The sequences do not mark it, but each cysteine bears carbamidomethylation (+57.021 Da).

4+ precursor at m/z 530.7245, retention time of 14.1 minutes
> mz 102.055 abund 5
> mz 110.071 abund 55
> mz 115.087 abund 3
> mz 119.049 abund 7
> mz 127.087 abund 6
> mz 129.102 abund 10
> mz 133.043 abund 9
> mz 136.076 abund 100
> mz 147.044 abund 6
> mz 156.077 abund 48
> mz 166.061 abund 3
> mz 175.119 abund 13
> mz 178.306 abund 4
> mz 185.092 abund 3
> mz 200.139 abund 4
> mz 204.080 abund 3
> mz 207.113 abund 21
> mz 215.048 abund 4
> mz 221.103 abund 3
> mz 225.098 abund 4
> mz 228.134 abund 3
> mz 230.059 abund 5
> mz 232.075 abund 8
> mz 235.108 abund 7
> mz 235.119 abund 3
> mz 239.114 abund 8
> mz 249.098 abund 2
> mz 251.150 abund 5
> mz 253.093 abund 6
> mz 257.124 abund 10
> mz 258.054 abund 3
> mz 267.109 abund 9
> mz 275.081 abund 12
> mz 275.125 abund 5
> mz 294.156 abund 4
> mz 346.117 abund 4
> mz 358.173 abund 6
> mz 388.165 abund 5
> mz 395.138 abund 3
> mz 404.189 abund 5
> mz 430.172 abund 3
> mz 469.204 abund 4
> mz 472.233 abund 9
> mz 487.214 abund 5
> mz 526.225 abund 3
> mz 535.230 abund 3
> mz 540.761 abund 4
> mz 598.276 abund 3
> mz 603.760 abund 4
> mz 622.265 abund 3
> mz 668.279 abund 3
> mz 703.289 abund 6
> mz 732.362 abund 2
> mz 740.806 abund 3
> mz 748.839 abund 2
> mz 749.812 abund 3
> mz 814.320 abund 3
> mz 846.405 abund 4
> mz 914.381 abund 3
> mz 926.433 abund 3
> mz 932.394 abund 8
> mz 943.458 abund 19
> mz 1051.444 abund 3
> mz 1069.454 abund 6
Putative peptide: YACNLYEHHTQSEETTH - 99%
Elemental formula: C89H126N26O33S | Monoisotopic mass: 2118.8701 Da | Precursor error: -0.6 ppm | Intensity explained: 71% | Cleavages seen: 12 of 16 | From protein: Transferrin-like domain-containing protein (O3P69_000894, A0AAW0UVA1) | Residues: 1361-1377 | Protein's organism: Scylla paramamosain | Neutral mass: 2118.869 Da
Interpreted peaks:
immonium E 102.06
immonium H 110.07
immonium C(cam) 133.04
immonium Y 136.08
y1 156.08
internal-NL-CO 200.14
internal-AC-CO 204.08
a2 207.11
internal-NL 228.13
internal-AC 232.08
b2 235.11
y2-H2O 239.11
internal-EH-H2O 249.10
y2 257.12
internal-EH 267.11
internal-CN 275.08
internal-HH 275.13
internal-ACN 346.12
y3 358.17
internal-CNL 388.17
b3 395.14
internal-YEH 430.17
y4-H2O 469.20
y4 487.21
y9++ 535.23
y10++ 603.76
b5 622.27
y11++ 668.28
y6 703.29
y12-H2O++ 740.81
y12++ 749.81
y7-NH3 814.32
y8 932.39
y9 1069.45

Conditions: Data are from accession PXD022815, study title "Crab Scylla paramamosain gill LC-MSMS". Origin (species): Scylla paramamosain. Protein digestion was performed with trypsin. These are HCD spectra acquired on Orbitrap Fusion Lumos.